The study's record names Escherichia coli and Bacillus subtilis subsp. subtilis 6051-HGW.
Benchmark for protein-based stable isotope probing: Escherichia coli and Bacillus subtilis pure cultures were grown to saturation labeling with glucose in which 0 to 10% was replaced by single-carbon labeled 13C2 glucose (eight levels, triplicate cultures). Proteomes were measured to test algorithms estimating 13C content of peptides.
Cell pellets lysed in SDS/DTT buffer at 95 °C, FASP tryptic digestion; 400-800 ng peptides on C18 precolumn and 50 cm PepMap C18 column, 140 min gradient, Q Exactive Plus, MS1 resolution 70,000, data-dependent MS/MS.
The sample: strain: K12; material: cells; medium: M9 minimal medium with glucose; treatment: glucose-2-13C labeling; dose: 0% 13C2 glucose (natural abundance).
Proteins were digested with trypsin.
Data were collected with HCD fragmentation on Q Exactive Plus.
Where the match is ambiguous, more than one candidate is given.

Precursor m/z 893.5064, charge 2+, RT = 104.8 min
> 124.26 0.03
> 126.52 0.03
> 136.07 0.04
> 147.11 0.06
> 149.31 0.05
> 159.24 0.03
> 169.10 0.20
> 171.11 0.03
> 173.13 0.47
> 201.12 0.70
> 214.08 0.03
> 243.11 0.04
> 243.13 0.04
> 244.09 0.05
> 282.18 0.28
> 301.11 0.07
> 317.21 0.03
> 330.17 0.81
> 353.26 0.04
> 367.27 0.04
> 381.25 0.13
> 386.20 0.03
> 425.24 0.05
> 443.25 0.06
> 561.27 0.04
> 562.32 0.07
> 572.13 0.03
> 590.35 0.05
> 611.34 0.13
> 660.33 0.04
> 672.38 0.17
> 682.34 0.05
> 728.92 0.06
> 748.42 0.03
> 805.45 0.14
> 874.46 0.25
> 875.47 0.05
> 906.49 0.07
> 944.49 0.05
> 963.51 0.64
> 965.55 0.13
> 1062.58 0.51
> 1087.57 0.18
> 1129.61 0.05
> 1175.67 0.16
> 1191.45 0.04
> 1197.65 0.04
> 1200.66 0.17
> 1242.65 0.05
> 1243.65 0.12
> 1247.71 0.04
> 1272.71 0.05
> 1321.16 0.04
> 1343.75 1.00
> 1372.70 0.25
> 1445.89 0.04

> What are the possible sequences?
SLELPAIVGTGSVTSQVK (good, 90%)

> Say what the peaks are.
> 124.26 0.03 n/a
> 126.52 0.03 n/a
> 136.07 0.04 n/a
> 147.11 0.06 y1
> 149.31 0.05 n/a
> 159.24 0.03 n/a
> 169.10 0.20 PA internal
> 171.11 0.03 n/a
> 173.13 0.47 a2
> 201.12 0.70 b2
> 214.08 0.03 n/a
> 243.11 0.04 n/a
> 243.13 0.04 LE internal
> 244.09 0.05 n/a
> 282.18 0.28 LPA internal
> 301.11 0.07 n/a
> 317.21 0.03 n/a
> 330.17 0.81 b3
> 353.26 0.04 n/a
> 367.27 0.04 n/a
> 381.25 0.13 PAIV internal
> 386.20 0.03 n/a
> 425.24 0.05 b4-H2O
> 443.25 0.06 b4
> 561.27 0.04 n/a
> 562.32 0.07 y5
> 572.13 0.03 n/a
> 590.35 0.05 n/a
> 611.34 0.13 b6
> 660.33 0.04 n/a
> 672.38 0.17 y14++
> 682.34 0.05 n/a
> 728.92 0.06 y15++
> 748.42 0.03 y7
> 805.45 0.14 y8
> 874.46 0.25 n/a
> 875.47 0.05 n/a
> 906.49 0.07 y9
> 944.49 0.05 n/a
> 963.51 0.64 y10
> 965.55 0.13 n/a
> 1062.58 0.51 y11
> 1087.57 0.18 n/a
> 1129.61 0.05 n/a
> 1175.67 0.16 y12
> 1191.45 0.04 n/a
> 1197.65 0.04 n/a
> 1200.66 0.17 n/a
> 1242.65 0.05 n/a
> 1243.65 0.12 n/a
> 1247.71 0.04 n/a
> 1272.71 0.05 n/a
> 1321.16 0.04 n/a
> 1343.75 1.00 y14
> 1372.70 0.25 n/a
> 1445.89 0.04 n/a

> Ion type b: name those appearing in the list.
b2, b3, b4 and b6.